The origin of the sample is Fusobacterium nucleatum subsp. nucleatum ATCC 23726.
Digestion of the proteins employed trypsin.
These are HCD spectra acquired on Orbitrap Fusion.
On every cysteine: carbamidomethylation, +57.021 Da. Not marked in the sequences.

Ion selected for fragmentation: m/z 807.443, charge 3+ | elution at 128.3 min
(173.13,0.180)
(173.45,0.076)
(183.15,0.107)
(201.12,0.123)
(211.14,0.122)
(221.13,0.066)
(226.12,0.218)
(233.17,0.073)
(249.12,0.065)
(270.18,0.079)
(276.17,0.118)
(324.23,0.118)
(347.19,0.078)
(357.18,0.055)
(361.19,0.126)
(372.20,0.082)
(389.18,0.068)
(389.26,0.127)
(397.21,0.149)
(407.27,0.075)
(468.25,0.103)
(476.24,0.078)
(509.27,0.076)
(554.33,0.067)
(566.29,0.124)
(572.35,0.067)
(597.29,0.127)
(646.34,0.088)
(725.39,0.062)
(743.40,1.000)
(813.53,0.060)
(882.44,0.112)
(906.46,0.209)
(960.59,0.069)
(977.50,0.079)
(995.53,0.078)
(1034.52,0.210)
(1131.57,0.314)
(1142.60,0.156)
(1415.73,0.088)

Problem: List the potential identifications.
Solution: FKLPILTFIDTPGAYPGLEAEK (high, 99%)

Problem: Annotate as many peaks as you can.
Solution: 347.19 -> y3+; 476.24 -> y4+; 646.34 -> y6+; 743.40 -> y7+; 372.20 -> y7++; 906.46 -> y8+; 977.50 -> y9+; 1034.52 -> y10+; 1131.57 -> y11+; 566.29 -> y11++; 276.17 -> b2+; 389.26 -> b3+; 813.53 -> b7+; 407.27 -> b7++; 960.59 -> b8+; 725.39 -> y7-H2O+; 183.15 -> LP-CO internal; 211.14 -> LP internal; 221.13 -> TF-CO internal; 226.12 -> PGA internal; 249.12 -> TF internal; 324.23 -> LPI internal; 389.18 -> PGAY internal; 397.21 -> PGLE internal; 468.25 -> PGLEA internal; 572.35 -> PILTF internal; 597.29 -> PGLEAE internal
Another precursor seems to contribute: TVSSVFIMELSQFK [z=2] - 201.12 -> b2+; 509.27 -> y4+; 882.44 -> y7+; 995.53 -> y8+; 1142.60 -> y9+; 1415.73 -> y12+